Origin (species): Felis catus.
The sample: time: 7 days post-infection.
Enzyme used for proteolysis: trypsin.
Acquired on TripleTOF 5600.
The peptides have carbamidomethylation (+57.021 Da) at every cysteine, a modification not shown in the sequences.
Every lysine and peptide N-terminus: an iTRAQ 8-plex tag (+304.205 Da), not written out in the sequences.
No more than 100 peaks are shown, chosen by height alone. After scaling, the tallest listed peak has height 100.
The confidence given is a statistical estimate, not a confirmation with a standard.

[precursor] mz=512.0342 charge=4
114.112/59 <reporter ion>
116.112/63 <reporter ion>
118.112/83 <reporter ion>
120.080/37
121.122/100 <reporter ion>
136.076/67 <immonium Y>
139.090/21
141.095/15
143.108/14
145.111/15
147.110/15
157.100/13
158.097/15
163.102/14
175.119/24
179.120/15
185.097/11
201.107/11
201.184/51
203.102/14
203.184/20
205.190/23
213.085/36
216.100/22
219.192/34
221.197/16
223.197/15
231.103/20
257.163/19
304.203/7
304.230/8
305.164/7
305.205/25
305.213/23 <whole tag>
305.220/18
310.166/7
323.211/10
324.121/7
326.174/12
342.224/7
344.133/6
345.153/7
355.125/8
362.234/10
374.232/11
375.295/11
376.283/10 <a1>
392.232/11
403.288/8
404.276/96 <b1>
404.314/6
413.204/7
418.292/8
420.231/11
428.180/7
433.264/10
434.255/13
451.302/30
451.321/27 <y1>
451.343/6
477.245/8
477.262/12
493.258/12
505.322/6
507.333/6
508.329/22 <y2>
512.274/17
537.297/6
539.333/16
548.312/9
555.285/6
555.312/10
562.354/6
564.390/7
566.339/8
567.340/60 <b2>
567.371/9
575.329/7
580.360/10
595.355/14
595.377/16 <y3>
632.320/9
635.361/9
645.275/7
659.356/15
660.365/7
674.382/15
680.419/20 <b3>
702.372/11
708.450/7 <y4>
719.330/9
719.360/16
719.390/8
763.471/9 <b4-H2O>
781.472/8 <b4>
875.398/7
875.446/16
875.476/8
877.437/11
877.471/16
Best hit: VYITESQPDLSGK
Confidence: near certain
PTMs: only the fixed ones | Calculated mass: 2044.1302 Da | Mass error: -11.0 ppm | Backbone bonds with an ion: 8 of 12 | Residues the ladder does not order: E5-D9